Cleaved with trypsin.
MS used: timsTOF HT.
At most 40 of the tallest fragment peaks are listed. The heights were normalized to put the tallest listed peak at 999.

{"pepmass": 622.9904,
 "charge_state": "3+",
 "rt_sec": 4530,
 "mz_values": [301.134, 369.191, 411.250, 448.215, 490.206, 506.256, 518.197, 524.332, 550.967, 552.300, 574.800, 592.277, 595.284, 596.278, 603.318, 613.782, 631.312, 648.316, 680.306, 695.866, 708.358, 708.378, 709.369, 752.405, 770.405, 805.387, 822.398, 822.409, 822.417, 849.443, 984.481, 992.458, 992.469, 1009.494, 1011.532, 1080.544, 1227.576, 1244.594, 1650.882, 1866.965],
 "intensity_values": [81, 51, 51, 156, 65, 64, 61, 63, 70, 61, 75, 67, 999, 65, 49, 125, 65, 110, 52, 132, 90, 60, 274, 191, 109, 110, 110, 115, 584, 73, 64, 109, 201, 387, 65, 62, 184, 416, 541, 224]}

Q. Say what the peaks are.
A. 411.250 y3; 524.332 y4; 770.405 y6; 1011.532 y9; 574.800 y10++; 695.866 y12++; 752.405 y13++; 1650.882 y14; 550.967 y14+++; 984.481 b9; 448.215 b8-H2O++; 1866.965 parent

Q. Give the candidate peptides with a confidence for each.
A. SEFLLEHGAIDMIVHR
Confidence: 0.99